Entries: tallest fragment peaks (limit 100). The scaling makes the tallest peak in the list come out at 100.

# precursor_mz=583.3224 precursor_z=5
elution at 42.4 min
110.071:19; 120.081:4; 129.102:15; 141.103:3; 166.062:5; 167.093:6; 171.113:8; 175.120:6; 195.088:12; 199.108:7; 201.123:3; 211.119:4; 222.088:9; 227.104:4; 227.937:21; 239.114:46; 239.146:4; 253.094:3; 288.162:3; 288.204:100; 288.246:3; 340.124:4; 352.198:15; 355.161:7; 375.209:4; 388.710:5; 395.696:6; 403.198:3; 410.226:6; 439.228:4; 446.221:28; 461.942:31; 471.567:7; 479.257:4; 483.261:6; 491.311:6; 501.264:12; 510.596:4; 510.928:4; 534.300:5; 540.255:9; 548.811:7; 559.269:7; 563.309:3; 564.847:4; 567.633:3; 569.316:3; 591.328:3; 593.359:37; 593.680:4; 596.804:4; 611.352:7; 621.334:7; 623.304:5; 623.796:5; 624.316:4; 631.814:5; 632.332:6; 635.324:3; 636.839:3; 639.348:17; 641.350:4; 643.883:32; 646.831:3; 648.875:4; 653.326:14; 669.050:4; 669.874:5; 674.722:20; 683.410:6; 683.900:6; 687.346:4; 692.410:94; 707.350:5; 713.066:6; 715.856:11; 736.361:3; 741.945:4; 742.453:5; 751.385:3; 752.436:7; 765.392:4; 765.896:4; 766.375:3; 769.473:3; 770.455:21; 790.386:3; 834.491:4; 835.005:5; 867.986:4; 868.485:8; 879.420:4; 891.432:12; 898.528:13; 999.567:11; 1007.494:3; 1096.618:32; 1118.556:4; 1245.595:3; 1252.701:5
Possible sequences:
1. THLSLSHDPEQKGVPTGFVLPIRDIR, 0.99
Modifications: none
Chemical formula: C130H210N38O38
Share of listed intensity explained: 69%
Cleavages seen: 18 of 25
Precursor neutral mass: 2911.576 Da
Residues the ladder does not order: T1-H2, L5-S6, P9-E10, V19-L20, P21-D24
What each peak is:
110.071 immonium H
120.081 immonium F
171.113 int. PT-CO
175.120 y1
199.108 int. PT
201.123 int. LS
211.119 a2
227.104 int. PE
239.114 b2
253.094 int. HD
288.204 y2
340.124 int. SHD
352.198 b3
355.161 int. PEQ
388.710 b7^2
403.198 int. PTGF
439.228 b4
446.221 b8^2
461.942 y12^3
483.261 int. PEQK
491.311 y8^2
510.596 b14^3
510.928 b14^3 M+1
534.300 b5-H2O
559.269 b10^2
564.847 y9^2
593.359 y10^2
611.352 a6
621.334 b6-H2O
623.304 b11^2
639.348 b6
643.883 y11^2
674.722 y18^3
683.410 y12-H2O^2
683.900 y12-NH3^2
687.346 b12^2
692.410 y12^2
707.350 b13-NH3^2
713.066 y19^3
715.856 b13^2
741.945 y13^2
742.453 y13^2 M+1
752.436 y6-NH3
765.392 b14^2
765.896 b14^2 M+1
769.473 y6
770.455 y14^2
891.432 b8
898.528 y16^2
1245.595 b11

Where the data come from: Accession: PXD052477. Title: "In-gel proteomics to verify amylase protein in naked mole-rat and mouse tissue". The study covers Mus musculus and Heterocephalus glaber. Recorded for this sample: extract: in-gel tryptic digest. Protein cleavage by trypsin. Fragment spectra were generated by HCD and measured on Orbitrap Exploris 480.